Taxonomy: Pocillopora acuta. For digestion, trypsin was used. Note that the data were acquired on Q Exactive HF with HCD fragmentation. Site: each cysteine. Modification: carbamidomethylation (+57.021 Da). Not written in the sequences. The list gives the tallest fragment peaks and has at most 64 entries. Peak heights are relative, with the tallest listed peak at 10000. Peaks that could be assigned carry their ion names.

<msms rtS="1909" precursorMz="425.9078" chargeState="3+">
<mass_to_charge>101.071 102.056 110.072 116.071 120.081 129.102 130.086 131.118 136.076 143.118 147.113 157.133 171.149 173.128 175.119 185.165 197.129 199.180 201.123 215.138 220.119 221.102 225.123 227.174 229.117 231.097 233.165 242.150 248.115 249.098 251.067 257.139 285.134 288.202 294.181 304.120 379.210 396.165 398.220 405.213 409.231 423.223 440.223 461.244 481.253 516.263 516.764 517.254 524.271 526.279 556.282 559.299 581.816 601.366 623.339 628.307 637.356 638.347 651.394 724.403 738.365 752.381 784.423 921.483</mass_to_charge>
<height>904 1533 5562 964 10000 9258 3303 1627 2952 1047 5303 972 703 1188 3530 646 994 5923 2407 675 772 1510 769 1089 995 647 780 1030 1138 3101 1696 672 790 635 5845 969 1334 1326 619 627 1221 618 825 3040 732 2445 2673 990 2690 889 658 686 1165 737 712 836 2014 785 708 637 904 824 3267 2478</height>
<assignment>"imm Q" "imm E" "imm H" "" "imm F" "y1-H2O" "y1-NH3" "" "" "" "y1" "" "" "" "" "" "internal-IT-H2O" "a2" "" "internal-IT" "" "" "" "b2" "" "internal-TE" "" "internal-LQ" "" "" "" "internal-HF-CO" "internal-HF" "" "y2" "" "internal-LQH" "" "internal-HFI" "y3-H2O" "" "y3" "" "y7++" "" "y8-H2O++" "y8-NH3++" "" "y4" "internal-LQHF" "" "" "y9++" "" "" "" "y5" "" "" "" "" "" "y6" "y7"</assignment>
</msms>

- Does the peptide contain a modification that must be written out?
  No.

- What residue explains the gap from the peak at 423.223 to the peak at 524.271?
  The step is 101.048; threonine (T) has residue mass 101.048 and matches it.

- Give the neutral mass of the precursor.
  Multiplying (m/z − 1.00728) by 3 gives a neutral mass of 1274.702 Da.

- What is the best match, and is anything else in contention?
  LLQHFITEFK
Certainty: 99%

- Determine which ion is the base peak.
  The ion imm F gives the peak at m/z 120.081; it corresponds to the immonium ion of phenylalanine.

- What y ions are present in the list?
  y1, y2, y3, y4, y5, y6, y7 and y9.